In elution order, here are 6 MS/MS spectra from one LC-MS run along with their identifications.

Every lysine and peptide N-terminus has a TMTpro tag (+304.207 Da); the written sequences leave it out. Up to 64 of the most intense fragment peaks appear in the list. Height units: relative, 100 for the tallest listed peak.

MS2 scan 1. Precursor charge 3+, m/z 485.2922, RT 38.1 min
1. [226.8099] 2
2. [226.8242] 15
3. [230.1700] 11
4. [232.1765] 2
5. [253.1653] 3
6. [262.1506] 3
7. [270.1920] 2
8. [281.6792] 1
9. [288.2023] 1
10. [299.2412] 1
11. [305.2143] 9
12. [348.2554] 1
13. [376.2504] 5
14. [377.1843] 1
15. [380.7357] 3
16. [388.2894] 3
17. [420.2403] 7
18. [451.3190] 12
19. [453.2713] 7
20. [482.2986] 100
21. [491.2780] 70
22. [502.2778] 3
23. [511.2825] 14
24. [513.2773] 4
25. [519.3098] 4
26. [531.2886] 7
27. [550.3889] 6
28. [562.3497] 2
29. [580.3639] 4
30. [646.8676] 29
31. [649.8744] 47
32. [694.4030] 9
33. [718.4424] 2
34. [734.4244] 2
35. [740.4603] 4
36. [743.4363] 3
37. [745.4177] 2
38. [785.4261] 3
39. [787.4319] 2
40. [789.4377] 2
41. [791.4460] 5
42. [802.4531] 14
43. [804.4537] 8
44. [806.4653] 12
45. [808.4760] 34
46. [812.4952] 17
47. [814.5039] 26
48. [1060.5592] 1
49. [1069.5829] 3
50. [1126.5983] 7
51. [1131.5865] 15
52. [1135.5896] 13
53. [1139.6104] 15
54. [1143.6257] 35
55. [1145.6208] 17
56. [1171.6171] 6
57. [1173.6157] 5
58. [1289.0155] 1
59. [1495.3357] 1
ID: ADLRNEK
Conf.: strong
Runners-up: none found
Formula: C50[13C]14H110N14[15N]4O19
Precursor mass error: +0.1 ppm
Explained intensity: 35%
Measured neutral mass: 1452.855 Da
Peak labels: 281.6792 y2-H2O^2, 305.2143 cleaved tag, 348.2554 a1, 376.2504 b1, 380.7357 b4^2, 451.3190 y1, 482.2986 y5^2, 491.2780 b2, 502.2778 b6^2, 513.2773 LRNE internal, 562.3497 y2-H2O, 580.3639 y2, 694.4030 y3, 743.4363 b4-NH3

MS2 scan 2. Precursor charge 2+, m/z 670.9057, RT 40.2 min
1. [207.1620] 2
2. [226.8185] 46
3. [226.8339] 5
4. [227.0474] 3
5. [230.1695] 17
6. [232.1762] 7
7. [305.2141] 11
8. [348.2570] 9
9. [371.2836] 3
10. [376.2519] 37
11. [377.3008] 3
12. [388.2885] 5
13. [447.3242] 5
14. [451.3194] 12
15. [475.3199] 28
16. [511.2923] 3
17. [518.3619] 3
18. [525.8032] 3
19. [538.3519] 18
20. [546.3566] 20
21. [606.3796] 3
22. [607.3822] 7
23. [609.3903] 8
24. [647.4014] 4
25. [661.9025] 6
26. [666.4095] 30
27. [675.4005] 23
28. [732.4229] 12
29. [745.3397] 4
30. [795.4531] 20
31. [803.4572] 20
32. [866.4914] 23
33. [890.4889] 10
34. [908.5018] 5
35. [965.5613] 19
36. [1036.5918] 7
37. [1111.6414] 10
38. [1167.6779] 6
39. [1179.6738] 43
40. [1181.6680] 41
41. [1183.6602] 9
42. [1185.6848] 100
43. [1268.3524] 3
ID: AVAEGASK
Conf.: very strong
Runners-up: none found
Formula: C46[13C]14H103N11[15N]4O18
Precursor mass error: +0.9 ppm
Explained intensity: 49%
Measured neutral mass: 1339.797 Da
Peak labels: 305.2141 cleaved tag, 348.2570 a1, 376.2519 b1, 447.3242 a2, 451.3194 y1, 475.3199 b2, 518.3619 a3, 538.3519 y2, 546.3566 b3, 609.3903 y3, 647.4014 a4, 661.9025 parent-H2O^2, 666.4095 y4, 675.4005 b4, 732.4229 b5, 795.4531 y5, 803.4572 b6, 866.4914 y6, 890.4889 b7, 965.5613 y7

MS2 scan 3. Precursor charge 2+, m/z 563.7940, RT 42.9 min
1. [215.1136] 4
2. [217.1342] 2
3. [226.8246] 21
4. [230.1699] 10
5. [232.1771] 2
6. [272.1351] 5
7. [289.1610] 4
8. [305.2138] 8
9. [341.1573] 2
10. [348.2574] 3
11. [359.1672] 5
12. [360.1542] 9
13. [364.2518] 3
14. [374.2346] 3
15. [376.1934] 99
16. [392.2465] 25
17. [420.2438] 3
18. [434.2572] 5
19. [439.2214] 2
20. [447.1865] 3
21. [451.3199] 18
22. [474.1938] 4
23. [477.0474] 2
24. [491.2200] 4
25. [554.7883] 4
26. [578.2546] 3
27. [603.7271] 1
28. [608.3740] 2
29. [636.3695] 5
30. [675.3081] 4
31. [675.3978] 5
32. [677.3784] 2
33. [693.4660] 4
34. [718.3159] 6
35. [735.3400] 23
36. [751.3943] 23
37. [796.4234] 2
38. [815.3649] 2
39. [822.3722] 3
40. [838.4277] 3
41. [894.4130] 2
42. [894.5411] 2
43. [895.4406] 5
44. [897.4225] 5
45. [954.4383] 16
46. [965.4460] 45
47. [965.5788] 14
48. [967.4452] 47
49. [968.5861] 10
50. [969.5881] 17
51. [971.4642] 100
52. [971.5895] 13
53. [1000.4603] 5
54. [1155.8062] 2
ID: SPFDSGGR
Conf.: very strong
Runners-up: none found
Formula: C42[13C]7H76N12[15N]2O16
Precursor mass error: -0.4 ppm
Explained intensity: 40%
Measured neutral mass: 1125.573 Da
Peak labels: 215.1136 y2-NH3, 272.1351 y3-NH3, 289.1610 y3, 305.2138 cleaved tag, 359.1672 y4-NH3, 360.1542 PFD internal, 364.2518 a1, 376.1934 y4, 392.2465 b1, 447.1865 PFDS internal, 474.1938 y5-NH3, 491.2200 y5, 554.7883 parent-H2O^2, 608.3740 a3, 636.3695 b3, 718.3159 y7-NH3, 735.3400 y7, 751.3943 b4, 838.4277 b5, 895.4406 b6

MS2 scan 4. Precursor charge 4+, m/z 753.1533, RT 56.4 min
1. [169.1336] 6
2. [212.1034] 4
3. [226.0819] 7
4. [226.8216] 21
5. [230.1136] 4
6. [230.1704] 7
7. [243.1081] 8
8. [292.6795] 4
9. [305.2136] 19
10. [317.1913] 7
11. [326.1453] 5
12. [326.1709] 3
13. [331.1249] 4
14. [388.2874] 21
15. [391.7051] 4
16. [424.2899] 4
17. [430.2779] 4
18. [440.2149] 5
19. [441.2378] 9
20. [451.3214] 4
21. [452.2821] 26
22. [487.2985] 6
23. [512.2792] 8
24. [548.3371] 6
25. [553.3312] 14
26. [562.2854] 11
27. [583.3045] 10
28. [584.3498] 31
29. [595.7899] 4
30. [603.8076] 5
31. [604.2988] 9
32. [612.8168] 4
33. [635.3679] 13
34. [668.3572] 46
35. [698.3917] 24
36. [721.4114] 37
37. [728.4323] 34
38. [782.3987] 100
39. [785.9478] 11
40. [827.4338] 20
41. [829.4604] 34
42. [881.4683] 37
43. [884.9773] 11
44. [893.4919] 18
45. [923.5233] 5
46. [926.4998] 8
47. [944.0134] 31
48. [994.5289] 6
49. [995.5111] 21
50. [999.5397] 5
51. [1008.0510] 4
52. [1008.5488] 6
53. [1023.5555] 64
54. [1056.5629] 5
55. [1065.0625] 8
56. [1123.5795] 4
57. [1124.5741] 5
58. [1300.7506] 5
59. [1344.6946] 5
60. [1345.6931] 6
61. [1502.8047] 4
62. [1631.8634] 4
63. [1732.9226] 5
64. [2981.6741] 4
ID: FTDNVNQTQSDKPVENPGIAAR
Conf.: very strong
Runners-up: none found
Formula: C117[13C]14H211N33[15N]4O43
Precursor mass error: +0.9 ppm
Explained intensity: 76%
Measured neutral mass: 3008.584 Da
Peak labels: 212.1034 NP internal, 230.1136 QT internal, 243.1081 NQ internal, 292.6795 y6^2, 305.2136 cleaved tag, 317.1913 y3, 326.1709 PVE internal, 331.1249 TDN internal, 424.2899 a1, 430.2779 y4, 440.2149 PVEN internal, 452.2821 b1, 487.2985 y5, 512.2792 y10^2, 548.3371 DK internal, 553.3312 b2, 584.3498 y6, 635.3679 SDK internal, 668.3572 b3, 698.3917 y7, 728.4323 y11^2, 782.3987 b4, 785.9478 y12^2, 827.4338 y8, 829.4604 y13^2, 881.4683 b5, 884.9773 y14-NH3^2, 893.4919 y14^2, 926.4998 y9, 944.0134 y15^2, 995.5111 b6, 999.5397 y16-NH3^2, 1008.0510 y16^2, 1008.5488 y16^2+i, 1023.5555 y10, 1056.5629 y17-NH3^2, 1065.0625 y17^2, 1123.5795 b7, 1124.5741 b7+i

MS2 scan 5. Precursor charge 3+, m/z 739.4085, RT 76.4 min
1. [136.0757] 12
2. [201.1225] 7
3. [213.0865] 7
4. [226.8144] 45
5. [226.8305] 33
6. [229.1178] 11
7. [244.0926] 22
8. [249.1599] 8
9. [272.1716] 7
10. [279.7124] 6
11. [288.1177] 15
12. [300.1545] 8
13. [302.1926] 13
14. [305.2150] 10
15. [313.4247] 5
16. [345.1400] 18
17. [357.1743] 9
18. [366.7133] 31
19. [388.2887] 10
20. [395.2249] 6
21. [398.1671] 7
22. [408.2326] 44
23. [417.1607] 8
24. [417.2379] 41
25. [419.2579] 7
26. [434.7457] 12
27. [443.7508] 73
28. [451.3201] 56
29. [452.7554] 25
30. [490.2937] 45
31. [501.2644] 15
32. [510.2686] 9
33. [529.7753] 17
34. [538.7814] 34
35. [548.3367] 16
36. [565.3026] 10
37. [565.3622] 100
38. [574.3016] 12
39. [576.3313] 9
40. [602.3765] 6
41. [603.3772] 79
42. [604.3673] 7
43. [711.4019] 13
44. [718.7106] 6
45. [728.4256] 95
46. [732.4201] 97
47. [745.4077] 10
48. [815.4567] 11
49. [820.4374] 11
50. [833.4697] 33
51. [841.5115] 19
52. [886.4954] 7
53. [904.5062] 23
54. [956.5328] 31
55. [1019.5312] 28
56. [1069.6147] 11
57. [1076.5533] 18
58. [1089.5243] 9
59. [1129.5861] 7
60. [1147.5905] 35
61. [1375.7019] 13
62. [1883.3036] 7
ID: NAIETADGALDLYNK
Conf.: very strong
Runners-up: none found
Formula: C85[13C]14H160N20[15N]4O32
Precursor mass error: +2.5 ppm
Explained intensity: 62%
Measured neutral mass: 2215.204 Da
Peak labels: 136.0757 Imm-Y, 201.1225 LD-CO internal, 229.1178 LD internal, 244.0926 ADG internal, 288.1177 TAD internal, 300.1545 ALD internal, 305.2150 cleaved tag, 345.1400 TADG internal, 357.1743 DGAL internal, 417.1607 ETAD internal, 419.2579 b1, 451.3201 y1, 490.2937 b2, 548.3367 y2-NH3, 565.3622 y2, 603.3772 b3, 711.4019 y3-NH3, 728.4256 y3, 732.4201 b4, 815.4567 b5-H2O, 833.4697 b5, 841.5115 y4, 886.4954 b6-H2O, 904.5062 b6, 956.5328 y5, 1019.5312 b7, 1069.6147 y6, 1076.5533 b8, 1129.5861 b9-H2O, 1147.5905 b9, 1375.7019 b11

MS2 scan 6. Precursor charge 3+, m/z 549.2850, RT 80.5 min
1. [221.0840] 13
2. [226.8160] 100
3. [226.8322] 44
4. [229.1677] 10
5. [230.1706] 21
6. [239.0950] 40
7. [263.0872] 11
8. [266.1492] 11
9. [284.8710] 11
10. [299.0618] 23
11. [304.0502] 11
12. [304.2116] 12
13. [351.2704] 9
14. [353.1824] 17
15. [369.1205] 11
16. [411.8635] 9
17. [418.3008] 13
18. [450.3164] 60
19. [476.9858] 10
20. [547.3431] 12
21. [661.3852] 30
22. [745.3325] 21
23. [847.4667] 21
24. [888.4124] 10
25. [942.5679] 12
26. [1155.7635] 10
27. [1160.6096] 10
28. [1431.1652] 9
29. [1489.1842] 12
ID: LENWPPASIADE
Conf.: strong
Runners-up: none found
Formula: C68[13C]7H113N15[15N]2O24
Precursor mass error: +0.7 ppm
Explained intensity: 15%
Measured neutral mass: 1644.833 Da
Peak labels: 263.0872 y2, 418.3008 b1, 547.3431 b2, 661.3852 b3, 847.4667 b4

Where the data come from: Cleaved with trypsin. For these measurements the instrument was Orbitrap Fusion Lumos.